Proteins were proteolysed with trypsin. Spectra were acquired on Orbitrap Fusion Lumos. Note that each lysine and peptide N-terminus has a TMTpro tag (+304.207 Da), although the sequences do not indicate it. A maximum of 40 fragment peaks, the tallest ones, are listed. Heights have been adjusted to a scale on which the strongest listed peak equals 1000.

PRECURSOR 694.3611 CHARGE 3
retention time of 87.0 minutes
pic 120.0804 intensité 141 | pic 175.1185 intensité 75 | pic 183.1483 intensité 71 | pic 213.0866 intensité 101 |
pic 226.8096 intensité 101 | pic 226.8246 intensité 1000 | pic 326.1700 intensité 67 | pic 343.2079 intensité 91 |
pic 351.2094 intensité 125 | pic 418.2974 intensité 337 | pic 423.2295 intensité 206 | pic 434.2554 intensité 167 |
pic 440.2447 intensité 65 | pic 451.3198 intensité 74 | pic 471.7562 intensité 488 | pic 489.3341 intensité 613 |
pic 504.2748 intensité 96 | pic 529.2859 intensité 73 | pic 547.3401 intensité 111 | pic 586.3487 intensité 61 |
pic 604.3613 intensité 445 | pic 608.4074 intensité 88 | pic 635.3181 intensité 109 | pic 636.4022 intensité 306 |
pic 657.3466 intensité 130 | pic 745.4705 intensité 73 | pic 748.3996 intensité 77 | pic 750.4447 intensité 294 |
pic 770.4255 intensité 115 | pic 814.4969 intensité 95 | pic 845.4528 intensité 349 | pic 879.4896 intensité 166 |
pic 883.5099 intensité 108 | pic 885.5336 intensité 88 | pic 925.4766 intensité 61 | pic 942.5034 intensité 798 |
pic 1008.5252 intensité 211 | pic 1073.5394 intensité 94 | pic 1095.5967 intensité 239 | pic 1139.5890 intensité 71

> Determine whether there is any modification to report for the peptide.
Modified: yes (deamidation on Q5).

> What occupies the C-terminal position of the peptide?
Arginine (R).

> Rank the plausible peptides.
LAFNQ[Deamidated]EMPPLMSIER (prob. 98%)

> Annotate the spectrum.
120.0804	imm(F)
175.1185	y1
418.2974	b1
423.2295	y7++
471.7562	y8++
489.3341	b2
504.2748	y4
608.4074	a3
635.3181	y5
636.4022	b3
748.3996	y6
750.4447	b4
845.4528	y7
879.4896	b5
925.4766	y8-NH3
942.5034	y8
1008.5252	b6
1073.5394	y9

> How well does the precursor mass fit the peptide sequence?
Calculated m/z 694.3625 implies an error of -2.1 ppm.

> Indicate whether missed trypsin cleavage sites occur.
No missed cleavages.